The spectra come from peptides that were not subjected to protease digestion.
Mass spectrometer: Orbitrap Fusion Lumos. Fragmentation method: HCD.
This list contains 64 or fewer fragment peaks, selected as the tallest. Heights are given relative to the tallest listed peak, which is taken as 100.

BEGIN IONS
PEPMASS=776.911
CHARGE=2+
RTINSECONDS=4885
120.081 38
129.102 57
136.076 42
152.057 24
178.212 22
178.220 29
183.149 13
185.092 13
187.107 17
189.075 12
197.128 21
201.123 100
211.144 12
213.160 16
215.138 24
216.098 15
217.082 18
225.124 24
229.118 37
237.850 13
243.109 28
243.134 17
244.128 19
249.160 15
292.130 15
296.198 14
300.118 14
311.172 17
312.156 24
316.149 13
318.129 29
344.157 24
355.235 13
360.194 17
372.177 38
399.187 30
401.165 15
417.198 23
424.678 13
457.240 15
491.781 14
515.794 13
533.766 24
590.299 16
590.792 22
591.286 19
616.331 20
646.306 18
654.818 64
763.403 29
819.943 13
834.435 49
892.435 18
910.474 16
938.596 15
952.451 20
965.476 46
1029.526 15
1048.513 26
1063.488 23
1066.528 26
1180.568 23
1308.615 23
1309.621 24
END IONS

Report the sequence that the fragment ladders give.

The uncharged mass of the precursor at m/z 776.911 (2+) is 1551.807 Da.

b-ion series, N-terminus onward, starting at 1.007 (a proton):
b2 229.118: +228.111 = possibly D + L/I, or E + V, or M + P (order not shown)
b3 316.149: +87.031 = S
b4 417.198: +101.049 = T
b6 616.331: +199.133 = possibly A + K (order not shown)
b7 763.403: +147.072 = F
b8 834.435: +71.032 = A
b9 965.476: +131.041 = M
b10 1066.528: +101.052 = T
b11 1180.568: +114.040 = N
b12 1308.615: +128.047 = Q
Difference between MH+ less water and the last b ion: 226.19 = an open gap

Sequence with mass gaps: {228.111}ST{199.133}FAMTNQ{226.19}.

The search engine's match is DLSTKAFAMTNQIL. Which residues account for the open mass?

228.111 = DL (calculated 228.111)
199.133 = KA (calculated 199.132)
226.19 = IL (calculated 226.168)
Total: 1551.797 Da calculated, 1551.807 Da from the precursor.

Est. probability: 90%
Peak annotations:
immonium F: 120.08
a2: 201.12
int TN: 216.10
b2: 229.12
int NQ: 243.11
b3: 316.15
int TNQ: 344.16
y3-H2O: 355.24
b4-H2O: 399.19
b4: 417.20
int TNQI: 457.24
b10 2+: 533.77
b11 2+: 590.79
b6: 616.33
b12-NH3 2+: 646.31
b12 2+: 654.82
b7: 763.40
b8: 834.44
b9: 965.48
b10-H2O: 1048.51
b10: 1066.53
b11: 1180.57
b12: 1308.62
b12 isotope: 1309.62